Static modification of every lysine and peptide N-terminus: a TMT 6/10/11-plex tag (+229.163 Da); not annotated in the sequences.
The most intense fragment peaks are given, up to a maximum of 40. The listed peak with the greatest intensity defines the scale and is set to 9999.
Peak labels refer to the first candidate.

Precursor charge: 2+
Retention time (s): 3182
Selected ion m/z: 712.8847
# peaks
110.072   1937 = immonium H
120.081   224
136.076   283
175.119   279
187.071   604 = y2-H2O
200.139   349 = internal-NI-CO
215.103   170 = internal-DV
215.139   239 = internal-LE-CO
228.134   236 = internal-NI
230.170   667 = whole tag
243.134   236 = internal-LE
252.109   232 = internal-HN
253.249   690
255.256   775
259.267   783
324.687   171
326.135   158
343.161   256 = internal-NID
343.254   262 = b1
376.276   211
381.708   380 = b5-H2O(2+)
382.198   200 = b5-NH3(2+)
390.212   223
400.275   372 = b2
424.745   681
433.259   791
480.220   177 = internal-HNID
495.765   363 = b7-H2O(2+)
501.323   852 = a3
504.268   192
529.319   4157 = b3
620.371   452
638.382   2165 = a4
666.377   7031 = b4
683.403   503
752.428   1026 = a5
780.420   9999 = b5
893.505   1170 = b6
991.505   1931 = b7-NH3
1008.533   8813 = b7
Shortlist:
1. LGEHNIDVLEG - 0.99
Monoisotopic mass: 1423.7510 Da
Backbone bonds with an ion: 7 of 10
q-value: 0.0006
Species: Sus scrofa
Specificity: one end was not made by the enzyme
Order not shown by the fragments: V8-G11

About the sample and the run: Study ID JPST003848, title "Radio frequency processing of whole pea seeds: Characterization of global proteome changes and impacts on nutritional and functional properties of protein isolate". The biological material was derived from Lathyrus oleraceus subsp. oleraceus. Conditions of this sample: material: seed protein isolate. The proteins were cleaved with trypsin. The spectra were recorded on Q Exactive.